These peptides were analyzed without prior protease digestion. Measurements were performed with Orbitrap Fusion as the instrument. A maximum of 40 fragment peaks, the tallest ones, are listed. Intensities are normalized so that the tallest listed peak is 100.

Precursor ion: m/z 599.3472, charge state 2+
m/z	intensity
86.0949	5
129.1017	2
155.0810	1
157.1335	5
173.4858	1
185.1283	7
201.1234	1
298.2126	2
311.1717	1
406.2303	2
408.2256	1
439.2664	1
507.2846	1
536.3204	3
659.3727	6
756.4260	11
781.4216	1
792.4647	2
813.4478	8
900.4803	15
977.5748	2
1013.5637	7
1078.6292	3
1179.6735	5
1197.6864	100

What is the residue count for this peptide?
13 residues long.

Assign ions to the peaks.
406.2303 [y4], 659.3727 [y7], 756.4260 [y8], 813.4478 [y9], 900.4803 [y10], 1013.5637 [y11], 507.2846 [y11++], 185.1283 [b2], 298.2126 [b3], 792.4647 [b9], 977.5748 [b11], 1078.6292 [b12], 157.1335 [a2], 1197.6864 [p], 311.1717 [internal-PGVG], 408.2256 [internal-PPGVG], 439.2664 [internal-PGVGK], 536.3204 [internal-PPGVGK], 86.0949 [L/I immonium]

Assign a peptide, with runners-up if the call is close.
ALLSGPPGVGKTT
Probability correct: 0.99